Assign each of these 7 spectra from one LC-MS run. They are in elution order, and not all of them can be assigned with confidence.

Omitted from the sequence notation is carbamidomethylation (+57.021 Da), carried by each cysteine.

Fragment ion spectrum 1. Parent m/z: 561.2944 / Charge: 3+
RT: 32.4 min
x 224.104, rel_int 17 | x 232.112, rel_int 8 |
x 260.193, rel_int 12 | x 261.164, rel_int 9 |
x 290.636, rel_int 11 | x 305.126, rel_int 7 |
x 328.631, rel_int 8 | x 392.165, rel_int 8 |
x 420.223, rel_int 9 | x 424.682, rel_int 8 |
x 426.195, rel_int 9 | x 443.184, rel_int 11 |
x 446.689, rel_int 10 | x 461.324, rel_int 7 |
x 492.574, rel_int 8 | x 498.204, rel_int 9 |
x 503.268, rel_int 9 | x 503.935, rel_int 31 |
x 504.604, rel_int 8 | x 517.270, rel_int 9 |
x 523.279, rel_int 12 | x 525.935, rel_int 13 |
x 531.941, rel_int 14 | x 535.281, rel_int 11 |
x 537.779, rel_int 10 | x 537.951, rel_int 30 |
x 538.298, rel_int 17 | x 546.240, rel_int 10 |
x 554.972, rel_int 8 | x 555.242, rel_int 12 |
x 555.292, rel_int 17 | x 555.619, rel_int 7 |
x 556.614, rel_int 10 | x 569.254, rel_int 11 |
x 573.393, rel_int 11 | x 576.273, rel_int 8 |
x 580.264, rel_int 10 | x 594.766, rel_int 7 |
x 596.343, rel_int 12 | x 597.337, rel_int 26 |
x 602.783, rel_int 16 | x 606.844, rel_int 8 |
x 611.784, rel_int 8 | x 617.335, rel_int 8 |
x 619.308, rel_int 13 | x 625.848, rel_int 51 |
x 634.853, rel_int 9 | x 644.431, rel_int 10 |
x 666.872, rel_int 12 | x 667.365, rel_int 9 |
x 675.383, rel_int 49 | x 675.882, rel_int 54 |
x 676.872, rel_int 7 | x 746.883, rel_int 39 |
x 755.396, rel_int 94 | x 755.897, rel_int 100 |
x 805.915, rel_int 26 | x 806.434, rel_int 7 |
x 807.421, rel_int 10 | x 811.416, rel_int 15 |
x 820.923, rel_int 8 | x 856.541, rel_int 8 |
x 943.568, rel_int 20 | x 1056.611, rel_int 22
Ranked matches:
#1 ATCVGHNSQT(-h2o)AISILK (confidence 50%)
#2 ATCVGHNS(-h2o)QTAISILK (confidence 35%)
Too few site-determining ions to place the modification firmly.
Precursor neutral mass: 1680.861 Da
Fragment assignments (best match): y2 at 260.19 | a3 at 305.13 | y14+++ at 503.94 | b11-H2O++ at 546.24 | b11++ at 555.24 | prec-H2O+++ at 555.29 | prec-NH3+++ at 555.62 | y5 at 573.39 | y11++ at 597.34 | b12-H2O++ at 602.78 | b12++ at 611.78 | y12-NH3++ at 617.34 | y12++ at 625.85 | y6 at 644.43 | y13-NH3++ at 666.87 | y13++ at 675.38 | y13++ iso1 at 675.88 | y14-NH3++ at 746.88 | y14++ at 755.40 | y14++ iso1 at 755.90 | y15++ at 805.92 | y10 at 1056.61

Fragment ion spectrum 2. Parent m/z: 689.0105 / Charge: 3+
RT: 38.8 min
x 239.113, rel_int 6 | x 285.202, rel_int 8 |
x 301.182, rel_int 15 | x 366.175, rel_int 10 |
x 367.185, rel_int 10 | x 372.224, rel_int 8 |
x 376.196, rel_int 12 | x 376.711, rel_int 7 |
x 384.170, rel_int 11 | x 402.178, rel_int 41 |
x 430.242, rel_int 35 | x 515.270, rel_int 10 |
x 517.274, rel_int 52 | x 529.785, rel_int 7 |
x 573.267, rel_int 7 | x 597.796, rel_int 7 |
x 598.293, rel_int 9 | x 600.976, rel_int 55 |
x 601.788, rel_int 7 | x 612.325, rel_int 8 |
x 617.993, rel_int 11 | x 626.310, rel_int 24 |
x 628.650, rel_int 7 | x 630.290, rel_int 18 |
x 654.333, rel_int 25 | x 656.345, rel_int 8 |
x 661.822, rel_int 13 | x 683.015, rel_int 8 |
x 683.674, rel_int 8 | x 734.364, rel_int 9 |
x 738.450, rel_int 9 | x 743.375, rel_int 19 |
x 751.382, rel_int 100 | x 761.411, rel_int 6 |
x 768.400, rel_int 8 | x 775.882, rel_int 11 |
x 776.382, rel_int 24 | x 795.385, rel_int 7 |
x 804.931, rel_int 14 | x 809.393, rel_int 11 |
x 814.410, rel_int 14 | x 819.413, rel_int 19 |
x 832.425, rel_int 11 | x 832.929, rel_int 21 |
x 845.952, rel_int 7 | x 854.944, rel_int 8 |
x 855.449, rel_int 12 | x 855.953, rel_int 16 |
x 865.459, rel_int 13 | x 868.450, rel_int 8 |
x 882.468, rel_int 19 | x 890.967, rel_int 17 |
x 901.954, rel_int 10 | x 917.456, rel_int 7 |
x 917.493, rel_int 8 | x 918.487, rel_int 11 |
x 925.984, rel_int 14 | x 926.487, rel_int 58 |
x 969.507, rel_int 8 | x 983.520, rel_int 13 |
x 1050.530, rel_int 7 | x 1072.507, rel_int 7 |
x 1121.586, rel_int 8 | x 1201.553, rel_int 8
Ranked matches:
#1 YTHLDIAGSGGELPHSPTGR (confidence 99%)
Explained intensity: 54%
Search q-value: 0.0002
Precursor neutral mass: 2064.010 Da
Residues the ladder does not order: Y1-T2, S9-G10, P17-R20
Fragment assignments: internal TH at 239.11 | internal HLD at 366.18 | y7++ at 376.20 | b3-H2O at 384.17 | b3 at 402.18 | y4 at 430.24 | y5 at 517.27 | y12++ at 597.80 | y12++ iso1 at 598.29 | y18+++ at 600.98 | y13++ at 626.31 | b5 at 630.29 | y6 at 654.33 | y14++ at 661.82 | y7-NH3 at 734.36 | b6 at 743.38 | y7 at 751.38 | y16++ at 775.88 | b16-H2O++ at 809.39 | b7 at 814.41 | y17++ at 832.43 | y17++ iso1 at 832.93 | y10 at 1050.53 | b11 at 1072.51 | b12 at 1201.55

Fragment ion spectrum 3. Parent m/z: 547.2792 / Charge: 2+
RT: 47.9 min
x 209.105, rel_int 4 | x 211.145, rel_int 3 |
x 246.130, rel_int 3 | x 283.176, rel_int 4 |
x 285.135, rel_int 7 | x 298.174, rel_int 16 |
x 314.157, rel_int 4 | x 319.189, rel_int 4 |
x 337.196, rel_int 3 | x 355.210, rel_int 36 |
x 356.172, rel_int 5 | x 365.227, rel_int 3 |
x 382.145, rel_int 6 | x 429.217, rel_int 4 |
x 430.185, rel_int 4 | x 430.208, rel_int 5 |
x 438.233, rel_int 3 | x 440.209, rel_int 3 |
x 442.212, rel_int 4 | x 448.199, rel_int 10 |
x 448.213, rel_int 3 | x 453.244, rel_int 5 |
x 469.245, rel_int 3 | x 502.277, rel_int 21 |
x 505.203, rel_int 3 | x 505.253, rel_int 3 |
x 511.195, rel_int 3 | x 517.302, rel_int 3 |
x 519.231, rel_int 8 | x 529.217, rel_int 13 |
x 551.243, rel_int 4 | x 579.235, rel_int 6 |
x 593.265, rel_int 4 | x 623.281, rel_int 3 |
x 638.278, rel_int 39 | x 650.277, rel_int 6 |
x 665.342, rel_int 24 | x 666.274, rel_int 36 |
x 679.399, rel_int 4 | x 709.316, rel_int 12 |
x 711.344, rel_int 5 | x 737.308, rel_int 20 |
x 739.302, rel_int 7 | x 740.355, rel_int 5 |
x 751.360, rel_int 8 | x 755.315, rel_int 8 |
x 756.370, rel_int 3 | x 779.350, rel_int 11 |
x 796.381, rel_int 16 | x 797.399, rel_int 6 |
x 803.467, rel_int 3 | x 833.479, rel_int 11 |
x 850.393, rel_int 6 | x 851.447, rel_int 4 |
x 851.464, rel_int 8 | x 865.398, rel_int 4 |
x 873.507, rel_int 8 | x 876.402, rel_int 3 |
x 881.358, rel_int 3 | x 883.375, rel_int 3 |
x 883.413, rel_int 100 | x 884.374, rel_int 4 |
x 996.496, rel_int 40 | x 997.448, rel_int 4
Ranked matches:
#1 PISMYFHAK (confidence 99%)
Explained intensity: 53%
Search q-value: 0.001
Precursor neutral mass: 1092.544 Da
Residues the ladder does not order: A8-K9
Fragment assignments: internal HA at 209.11 | b2 at 211.15 | internal FH at 285.14 | b3 at 298.17 | y3-H2O at 337.20 | y3 at 355.21 | internal FHA at 356.17 | internal SMY at 382.15 | b4 at 429.22 | y7++ at 442.21 | internal YFH at 448.20 | y4 at 502.28 | internal YFHA at 519.23 | internal MYFH at 579.24 | y5 at 665.34 | y6-NH3 at 779.35 | y6 at 796.38 | y7-H2O at 865.40 | b7 at 876.40 | y7 at 883.41 | y8 at 996.50

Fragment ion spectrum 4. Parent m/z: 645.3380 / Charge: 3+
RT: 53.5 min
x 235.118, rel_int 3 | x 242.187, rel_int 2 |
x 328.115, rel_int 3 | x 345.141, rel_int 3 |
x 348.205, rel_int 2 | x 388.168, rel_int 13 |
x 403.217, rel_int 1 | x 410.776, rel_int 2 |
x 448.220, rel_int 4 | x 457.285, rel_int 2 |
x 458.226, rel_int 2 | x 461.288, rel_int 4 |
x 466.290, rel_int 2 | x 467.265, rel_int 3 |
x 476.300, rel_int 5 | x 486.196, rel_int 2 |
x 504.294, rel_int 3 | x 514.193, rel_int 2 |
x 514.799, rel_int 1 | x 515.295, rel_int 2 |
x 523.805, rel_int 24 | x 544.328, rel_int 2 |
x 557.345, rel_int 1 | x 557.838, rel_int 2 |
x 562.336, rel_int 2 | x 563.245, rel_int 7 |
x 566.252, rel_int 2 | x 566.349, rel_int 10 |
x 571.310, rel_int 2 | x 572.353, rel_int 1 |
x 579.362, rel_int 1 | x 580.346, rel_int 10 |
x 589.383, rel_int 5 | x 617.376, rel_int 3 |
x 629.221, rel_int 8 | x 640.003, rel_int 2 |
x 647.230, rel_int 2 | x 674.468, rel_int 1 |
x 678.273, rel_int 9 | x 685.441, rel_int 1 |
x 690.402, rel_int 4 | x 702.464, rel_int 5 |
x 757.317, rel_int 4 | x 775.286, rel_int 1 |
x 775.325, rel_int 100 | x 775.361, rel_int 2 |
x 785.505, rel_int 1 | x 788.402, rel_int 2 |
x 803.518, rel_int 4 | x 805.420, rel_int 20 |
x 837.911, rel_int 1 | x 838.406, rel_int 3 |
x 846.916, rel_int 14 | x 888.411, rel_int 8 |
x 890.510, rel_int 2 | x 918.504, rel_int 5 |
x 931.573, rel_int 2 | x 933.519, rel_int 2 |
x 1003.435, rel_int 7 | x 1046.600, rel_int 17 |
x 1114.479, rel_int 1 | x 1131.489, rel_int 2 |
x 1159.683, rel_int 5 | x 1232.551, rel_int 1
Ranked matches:
#1 LKPHLLSQEIPDDWDK (confidence 75%)
Precursor neutral mass: 1932.992 Da
Fragment assignments: internal PH at 235.12 | b2 at 242.19 | internal PDD at 328.12 | internal SQE at 345.14 | internal PHL at 348.21 | y6++ at 388.17 | y3 at 448.22 | internal LSQE at 458.23 | internal PHLL at 461.29 | b4 at 476.30 | internal PDDW at 514.19 | b9-H2O++ at 514.80 | b9-NH3++ at 515.30 | b9++ at 523.81 | y4 at 563.25 | b5-NH3 at 572.35 | b10++ at 580.35 | b5 at 589.38 | internal PDDWD at 629.22 | a6 at 674.47 | y5 at 678.27 | b6-NH3 at 685.44 | b6 at 702.46 | y6-H2O at 757.32 | y6 at 775.33 | y14-H2O++ at 837.91 | y14-NH3++ at 838.41 | y14++ at 846.92 | y7 at 888.41 | b9 at 1046.60 | b10 at 1159.68 | y10 at 1232.55

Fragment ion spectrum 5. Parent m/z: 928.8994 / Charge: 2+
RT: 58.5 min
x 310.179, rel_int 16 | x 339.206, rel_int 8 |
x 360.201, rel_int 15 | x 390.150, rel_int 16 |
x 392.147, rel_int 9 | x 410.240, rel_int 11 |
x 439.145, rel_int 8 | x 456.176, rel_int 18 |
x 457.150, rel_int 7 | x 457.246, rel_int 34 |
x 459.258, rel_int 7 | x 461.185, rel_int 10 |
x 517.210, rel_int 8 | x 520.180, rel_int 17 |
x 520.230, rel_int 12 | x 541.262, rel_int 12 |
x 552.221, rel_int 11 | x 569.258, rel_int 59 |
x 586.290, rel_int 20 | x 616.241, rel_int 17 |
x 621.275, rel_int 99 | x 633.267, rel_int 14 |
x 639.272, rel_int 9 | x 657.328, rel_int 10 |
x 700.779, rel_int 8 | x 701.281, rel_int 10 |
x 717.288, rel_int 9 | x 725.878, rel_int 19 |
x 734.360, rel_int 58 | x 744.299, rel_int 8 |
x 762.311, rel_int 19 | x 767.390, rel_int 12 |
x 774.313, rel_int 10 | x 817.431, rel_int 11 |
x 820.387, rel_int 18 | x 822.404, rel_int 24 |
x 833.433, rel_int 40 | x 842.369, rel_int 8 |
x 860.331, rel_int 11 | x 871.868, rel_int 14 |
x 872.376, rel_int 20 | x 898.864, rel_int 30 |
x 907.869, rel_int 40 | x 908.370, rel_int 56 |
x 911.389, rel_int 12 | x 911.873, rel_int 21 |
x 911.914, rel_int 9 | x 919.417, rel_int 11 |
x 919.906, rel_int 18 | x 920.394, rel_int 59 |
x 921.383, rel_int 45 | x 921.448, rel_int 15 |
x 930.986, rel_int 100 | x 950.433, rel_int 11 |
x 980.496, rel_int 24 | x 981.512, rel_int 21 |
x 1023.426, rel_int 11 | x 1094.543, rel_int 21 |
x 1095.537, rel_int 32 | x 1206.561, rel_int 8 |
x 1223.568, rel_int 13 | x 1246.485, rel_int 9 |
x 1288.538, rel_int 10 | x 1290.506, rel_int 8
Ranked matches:
#1 NPEDISTEEYAEFYK and a sodium ion in place of a proton (+21.982 Da), position not fixed by the fragments (confidence 90%)
Precursor neutral mass: 1855.784 Da
Fragment assignments: y2 at 310.18 | b4-NH3 at 439.15 | b4 at 456.18 | y3 at 457.25 | a5 at 541.26 | b5 at 569.26 | y4 at 586.29 | b6-NH3 at 639.27 | y5 at 657.33 | y6 at 820.39 | y14++ at 871.87 | y14++ iso1 at 872.38 | b8 at 908.37 | prec-H2O++ at 919.91 | prec-NH3++ at 920.39 | y10 at 1288.54

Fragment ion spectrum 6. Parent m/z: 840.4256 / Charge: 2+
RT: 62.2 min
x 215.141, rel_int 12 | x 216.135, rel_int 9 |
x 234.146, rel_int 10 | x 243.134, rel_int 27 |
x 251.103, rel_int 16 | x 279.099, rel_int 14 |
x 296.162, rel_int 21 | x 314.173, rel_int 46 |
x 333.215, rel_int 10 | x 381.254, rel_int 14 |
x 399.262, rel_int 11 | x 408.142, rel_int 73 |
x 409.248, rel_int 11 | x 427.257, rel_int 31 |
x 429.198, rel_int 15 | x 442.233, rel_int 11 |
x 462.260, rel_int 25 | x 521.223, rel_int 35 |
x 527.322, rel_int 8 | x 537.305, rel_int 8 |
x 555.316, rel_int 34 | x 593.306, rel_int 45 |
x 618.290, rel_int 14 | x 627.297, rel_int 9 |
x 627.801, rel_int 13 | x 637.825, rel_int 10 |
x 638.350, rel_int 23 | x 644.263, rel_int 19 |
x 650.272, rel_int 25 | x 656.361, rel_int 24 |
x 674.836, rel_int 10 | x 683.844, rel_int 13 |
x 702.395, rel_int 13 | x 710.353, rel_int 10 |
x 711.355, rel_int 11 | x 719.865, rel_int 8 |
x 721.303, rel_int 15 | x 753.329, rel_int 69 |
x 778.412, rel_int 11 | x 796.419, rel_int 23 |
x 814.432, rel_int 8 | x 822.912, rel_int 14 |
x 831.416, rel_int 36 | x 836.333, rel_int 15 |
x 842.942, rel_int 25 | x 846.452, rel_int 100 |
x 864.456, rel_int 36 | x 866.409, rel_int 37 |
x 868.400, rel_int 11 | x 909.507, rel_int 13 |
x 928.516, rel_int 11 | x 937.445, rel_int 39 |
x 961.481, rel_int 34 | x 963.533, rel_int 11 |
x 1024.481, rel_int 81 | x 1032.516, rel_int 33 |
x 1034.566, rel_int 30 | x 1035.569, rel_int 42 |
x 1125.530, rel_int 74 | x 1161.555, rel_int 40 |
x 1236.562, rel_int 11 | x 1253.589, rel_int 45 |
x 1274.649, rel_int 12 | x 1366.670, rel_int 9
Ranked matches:
#1 ELALQTSAICMEVSK (confidence 75%)
Precursor neutral mass: 1678.837 Da
Fragment assignments: a2 at 215.14 | y2-H2O at 216.14 | y2 at 234.15 | b2 at 243.13 | b3-H2O at 296.16 | b3 at 314.17 | y3 at 333.22 | a4 at 399.26 | b4-H2O at 409.25 | b4 at 427.26 | y4 at 462.26 | a5 at 527.32 | b5-H2O at 537.31 | b5 at 555.32 | y5 at 593.31 | y11-H2O++ at 618.29 | y11++ at 627.30 | y11++ iso1 at 627.80 | b6-H2O at 638.35 | b6 at 656.36 | y12-H2O++ at 674.84 | y12++ at 683.84 | y13-H2O++ at 710.35 | y6 at 753.33 | b8-H2O at 796.42 | b8 at 814.43 | prec-H2O++ at 831.42 | y7 at 866.41 | b9-H2O at 909.51 | y8 at 937.45 | y9 at 1024.48 | y10 at 1125.53 | y11-NH3 at 1236.56 | y11 at 1253.59 | y12 at 1366.67

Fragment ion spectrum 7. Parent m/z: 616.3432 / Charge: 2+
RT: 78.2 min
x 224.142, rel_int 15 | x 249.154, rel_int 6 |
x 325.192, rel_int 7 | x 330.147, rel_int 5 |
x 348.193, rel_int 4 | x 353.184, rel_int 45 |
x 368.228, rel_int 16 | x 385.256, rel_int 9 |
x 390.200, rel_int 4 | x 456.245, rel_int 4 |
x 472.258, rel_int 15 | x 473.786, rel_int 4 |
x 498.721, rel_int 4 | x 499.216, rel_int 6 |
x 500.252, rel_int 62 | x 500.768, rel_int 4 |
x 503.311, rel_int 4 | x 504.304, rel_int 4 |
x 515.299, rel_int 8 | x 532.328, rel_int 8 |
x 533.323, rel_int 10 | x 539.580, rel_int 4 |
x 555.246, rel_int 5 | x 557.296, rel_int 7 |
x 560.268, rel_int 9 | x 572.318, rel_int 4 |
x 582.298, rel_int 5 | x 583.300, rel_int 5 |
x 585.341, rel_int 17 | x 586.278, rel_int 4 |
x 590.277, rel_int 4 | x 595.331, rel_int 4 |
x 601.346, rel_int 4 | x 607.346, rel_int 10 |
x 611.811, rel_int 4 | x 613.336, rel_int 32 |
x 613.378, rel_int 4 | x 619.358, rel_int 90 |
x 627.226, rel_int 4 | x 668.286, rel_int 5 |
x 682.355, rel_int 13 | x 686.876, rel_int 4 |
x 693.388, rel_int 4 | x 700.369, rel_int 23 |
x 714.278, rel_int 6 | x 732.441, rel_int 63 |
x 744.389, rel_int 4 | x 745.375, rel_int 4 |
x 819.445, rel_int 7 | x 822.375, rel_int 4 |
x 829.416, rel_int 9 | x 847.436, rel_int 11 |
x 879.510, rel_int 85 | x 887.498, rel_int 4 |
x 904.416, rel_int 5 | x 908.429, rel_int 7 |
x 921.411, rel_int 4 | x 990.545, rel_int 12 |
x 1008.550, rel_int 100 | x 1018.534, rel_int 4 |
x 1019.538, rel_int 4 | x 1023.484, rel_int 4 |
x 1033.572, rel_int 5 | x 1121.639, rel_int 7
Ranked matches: no peptide assigned
Precursor neutral mass: 1230.672 Da

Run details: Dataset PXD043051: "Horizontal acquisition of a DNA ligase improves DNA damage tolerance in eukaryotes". Material from Adineta vaga was analysed. Sample details: material: whole animal soluble protein extract. Protein cleavage by trypsin. For these measurements the instrument was timsTOF Pro.